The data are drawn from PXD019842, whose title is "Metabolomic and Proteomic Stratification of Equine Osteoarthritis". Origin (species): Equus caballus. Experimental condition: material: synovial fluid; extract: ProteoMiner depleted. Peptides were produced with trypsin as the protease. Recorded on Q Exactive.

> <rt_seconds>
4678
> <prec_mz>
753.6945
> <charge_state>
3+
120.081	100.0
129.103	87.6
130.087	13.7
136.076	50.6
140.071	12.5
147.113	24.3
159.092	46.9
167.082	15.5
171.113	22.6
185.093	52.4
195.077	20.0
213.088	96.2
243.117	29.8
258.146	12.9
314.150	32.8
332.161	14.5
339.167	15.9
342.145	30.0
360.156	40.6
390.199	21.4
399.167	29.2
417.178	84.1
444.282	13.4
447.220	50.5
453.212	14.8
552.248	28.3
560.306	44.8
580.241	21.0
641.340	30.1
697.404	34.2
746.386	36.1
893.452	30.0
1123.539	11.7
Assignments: imm F = 120.081 | b2 = 213.088 | y1-H2O = 129.103 | b4 = 417.178 | a2 = 185.093 | imm Y = 136.076 | y4 = 447.220 | imm W = 159.092 | y5 = 560.306 | b3 = 360.156 | y6 = 746.386 | b3-H2O = 342.145 | y7 = 893.452 | b4-H2O = 399.167 | a5 = 552.248 | y1 = 147.113 | int. LG = 171.113 | y3 = 390.199 | b5 = 580.241 | b2-H2O = 195.077 | a3 = 332.161 | y1-NH3 = 130.087 | y2-H2O = 258.146 | y9 = 1123.539
Match: [+26.0157]-EGFGYLSPTGTTEFWLGNEK [fairly confident, 90%]
Precursor mass error: +3.8 ppm | Share of listed intensity explained: 83% | Bonds covered: 11 of 19 | Protein's organism: Equus caballus | Order not shown by the fragments: E1-G2, L6-T11, T12-E13, N18-E19